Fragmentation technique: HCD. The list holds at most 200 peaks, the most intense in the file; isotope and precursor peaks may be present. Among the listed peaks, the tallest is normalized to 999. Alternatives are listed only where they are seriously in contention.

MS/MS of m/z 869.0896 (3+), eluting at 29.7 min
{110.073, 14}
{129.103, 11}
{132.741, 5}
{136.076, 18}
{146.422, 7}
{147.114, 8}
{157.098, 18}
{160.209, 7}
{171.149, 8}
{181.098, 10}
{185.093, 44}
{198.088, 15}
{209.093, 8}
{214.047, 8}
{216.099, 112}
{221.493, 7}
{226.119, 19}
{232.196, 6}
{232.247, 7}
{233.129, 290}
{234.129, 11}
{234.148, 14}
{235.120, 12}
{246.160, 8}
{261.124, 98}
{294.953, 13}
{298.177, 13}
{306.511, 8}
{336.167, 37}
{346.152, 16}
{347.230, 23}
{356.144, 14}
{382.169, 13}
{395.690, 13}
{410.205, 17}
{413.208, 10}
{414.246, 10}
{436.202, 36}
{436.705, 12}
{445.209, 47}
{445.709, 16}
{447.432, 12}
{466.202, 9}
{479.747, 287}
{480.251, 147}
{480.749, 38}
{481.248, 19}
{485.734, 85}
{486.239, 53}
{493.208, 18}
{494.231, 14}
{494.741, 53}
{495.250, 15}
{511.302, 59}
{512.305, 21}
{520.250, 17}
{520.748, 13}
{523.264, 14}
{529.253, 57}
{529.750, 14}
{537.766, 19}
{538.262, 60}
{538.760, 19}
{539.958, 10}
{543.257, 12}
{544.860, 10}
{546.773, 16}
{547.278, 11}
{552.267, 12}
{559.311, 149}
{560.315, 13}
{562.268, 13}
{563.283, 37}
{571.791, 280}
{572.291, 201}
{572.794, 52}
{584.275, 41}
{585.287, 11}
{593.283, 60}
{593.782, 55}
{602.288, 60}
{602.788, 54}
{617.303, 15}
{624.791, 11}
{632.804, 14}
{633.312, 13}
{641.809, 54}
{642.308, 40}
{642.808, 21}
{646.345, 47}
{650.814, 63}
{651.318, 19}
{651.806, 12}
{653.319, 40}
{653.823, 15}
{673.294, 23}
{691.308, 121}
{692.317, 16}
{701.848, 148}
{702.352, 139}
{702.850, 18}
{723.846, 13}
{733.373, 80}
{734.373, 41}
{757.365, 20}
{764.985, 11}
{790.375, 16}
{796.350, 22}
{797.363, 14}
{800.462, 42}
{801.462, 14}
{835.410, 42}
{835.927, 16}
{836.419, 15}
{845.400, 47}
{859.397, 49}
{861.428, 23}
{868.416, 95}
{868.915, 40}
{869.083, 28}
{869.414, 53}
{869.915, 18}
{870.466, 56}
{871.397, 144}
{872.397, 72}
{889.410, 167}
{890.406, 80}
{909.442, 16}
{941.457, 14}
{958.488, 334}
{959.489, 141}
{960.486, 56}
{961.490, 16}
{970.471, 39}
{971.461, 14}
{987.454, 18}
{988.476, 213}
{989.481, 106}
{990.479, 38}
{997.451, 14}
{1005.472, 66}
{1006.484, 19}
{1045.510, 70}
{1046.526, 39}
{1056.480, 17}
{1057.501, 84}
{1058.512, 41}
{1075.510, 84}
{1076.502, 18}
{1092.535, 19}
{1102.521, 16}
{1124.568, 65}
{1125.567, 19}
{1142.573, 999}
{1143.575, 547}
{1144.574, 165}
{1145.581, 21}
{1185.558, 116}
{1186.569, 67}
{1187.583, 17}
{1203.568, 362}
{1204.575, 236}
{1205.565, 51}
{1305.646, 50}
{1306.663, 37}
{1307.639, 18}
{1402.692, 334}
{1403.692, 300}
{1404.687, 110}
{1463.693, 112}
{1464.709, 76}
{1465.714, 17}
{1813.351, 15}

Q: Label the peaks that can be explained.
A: 110.073 imm H | 129.103 y1-H2O | 136.076 imm Y | 147.114 y1 | 157.098 internal PS-CO | 181.098 b2-H2O | 185.093 internal PS | 198.088 internal SQ-H2O | 216.099 internal SQ | 226.119 internal QP | 233.129 internal PY-CO | 234.148 y2 | 235.120 internal PH | 261.124 internal PY | 298.177 internal PTV | 336.167 b3 | 347.230 y3 | 356.144 internal PEE | 410.205 internal PSPQ | 413.208 internal SPDL | 436.202 b8-H2O++ | 436.705 b8-H2O++ M+1 | 445.209 b8++ | 445.709 b8++ M+1 | 479.747 y9++ | 480.251 y9++ M+1 | 480.749 y9++ M+2 | 481.248 y9++ M+3 | 485.734 b9-H2O++ | 486.239 internal QPYP | 493.208 internal HPEE | 494.741 b9++ | 523.264 y10++ | 529.253 b10-H2O++ | 529.750 b10-H2O++ M+1 | 538.262 b10++ | 538.760 b10++ M+1 | 559.311 y5 | 560.315 y5 M+1 | 562.268 b5 | 563.283 y11-NH3++ | 571.791 y11++ | 572.291 y11++ M+1 | 572.794 y11++ M+2 | 593.283 b11-H2O++ | 593.782 b11-H2O++ M+1 | 602.288 b11++ | 602.788 b11++ M+1 | 641.809 b12-H2O++ | 642.308 b12-H2O++ M+1 | 642.808 b12-H2O++ M+2 | 646.345 y6 | 650.814 b12++ | 651.318 b12++ M+1 | 653.319 y12++ | 653.823 y12++ M+1 | 673.294 b6-H2O | 691.308 b6 | 692.317 b6 M+1 | 701.848 y13++ | 702.352 y13++ M+1 | 702.850 y13++ M+2 | 733.373 y7 | 734.373 y7 M+1 | 757.365 y14-NH3++ | 835.410 y23+++ | 861.428 y8 | 869.083 prec+++ | 869.414 prec+++ M+1 | 871.397 b8-H2O | 872.397 b8-H2O M+1 | 889.410 b8 | 890.406 b8 M+1 | 941.457 y9-NH3 | 958.488 y9 | 959.489 y9 M+1 | 960.486 a9 | 961.490 a9 M+1 | 970.471 b9-H2O | 971.461 b18-H2O++ | 988.476 b9 | 989.481 b9 M+1 | 990.479 b9 M+2 | 1045.510 y10 | 1057.501 b10-H2O | 1058.512 b10-H2O M+1 | 1075.510 b10 | 1124.568 y11-H2O | 1125.567 y11-H2O M+1 | 1142.573 y11 | 1143.575 y11 M+1 | 1144.574 y11 M+2 | 1145.581 y11 M+3 | 1185.558 b11-H2O | 1186.569 b11-H2O M+1 | 1203.568 b11 | 1204.575 b11 M+1 | 1305.646 y12 | 1402.692 y13 | 1403.692 y13 M+1 | 1404.687 y13 M+2 | 1463.693 b13

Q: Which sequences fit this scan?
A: TPHPEEPTVSQPYPSPQSSPDLSK
Confidence: 99%
Next best: none found